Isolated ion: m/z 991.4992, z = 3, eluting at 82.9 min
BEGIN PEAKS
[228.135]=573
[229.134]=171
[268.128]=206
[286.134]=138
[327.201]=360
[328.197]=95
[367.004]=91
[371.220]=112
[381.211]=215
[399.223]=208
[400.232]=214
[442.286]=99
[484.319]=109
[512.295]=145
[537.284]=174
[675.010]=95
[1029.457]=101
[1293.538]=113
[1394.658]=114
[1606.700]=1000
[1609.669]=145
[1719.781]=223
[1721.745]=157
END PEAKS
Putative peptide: INVLWASAPSTILPDTTYYAEEHPQR
Probability: 90%
Modifications: none
Monoisotopic mass: 2971.4716 Da
Intensity explained: 61%
Cleavages seen: 8 of 25
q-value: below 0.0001
Species: Streptococcus pneumoniae
Neutral mass: 2971.476 Da
Peaks accounted for:
y13: 1606.700
b2: 228.135
b3: 327.201
y14: 1719.781
y3: 400.232
internal-PSTI: 399.223
y4: 537.284
y11: 1394.658
y8: 1029.457

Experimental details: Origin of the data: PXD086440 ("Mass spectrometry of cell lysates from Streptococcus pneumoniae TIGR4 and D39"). The study covers Streptococcus pneumoniae TIGR4 and Streptococcus pneumoniae D39. Experimental condition: strain: D39; genotype: wild type; material: cell lysate; extract: size-exclusion fractions 4-5, >10 kDa, SDS-PAGE band. Peptides were generated by digestion with trypsin. Instrument for these spectra: Q Exactive HF.